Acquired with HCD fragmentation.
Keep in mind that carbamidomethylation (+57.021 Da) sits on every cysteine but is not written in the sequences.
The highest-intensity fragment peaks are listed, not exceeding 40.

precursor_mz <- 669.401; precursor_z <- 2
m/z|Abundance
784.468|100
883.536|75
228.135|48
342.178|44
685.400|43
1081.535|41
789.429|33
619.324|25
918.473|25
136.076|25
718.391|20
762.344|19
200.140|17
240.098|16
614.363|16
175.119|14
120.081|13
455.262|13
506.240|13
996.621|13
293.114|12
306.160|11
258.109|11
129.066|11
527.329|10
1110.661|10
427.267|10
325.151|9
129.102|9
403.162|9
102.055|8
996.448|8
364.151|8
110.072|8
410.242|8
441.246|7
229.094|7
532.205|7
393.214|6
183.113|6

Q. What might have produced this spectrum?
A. LNNLVVASPIAAR (almost certain)

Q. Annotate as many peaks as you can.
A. 175.119: y1+, 200.140: a2+, 228.135: b2+, 229.094: internal NN, 325.151: b3-NH3+, 342.178: b3+, 427.267: a4+, 441.246: internal NNLV, 455.262: b4+, 527.329: y5+, 614.363: y6+, 685.400: y7+, 784.468: y8+, 883.536: y9+, 996.621: y10+, 1110.661: y11+

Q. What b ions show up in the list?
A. b2, b3 and b4.

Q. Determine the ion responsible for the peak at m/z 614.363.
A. The m/z 614.363 peak is y6+, meaning the last 6 residues (SPIAAR), charge 1+.

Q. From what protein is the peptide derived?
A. Plakophilin-3 (PKP3, Q9Y446), residues 725 to 737.

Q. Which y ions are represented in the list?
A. y1, y5, y6, y7, y8, y9, y10 and y11.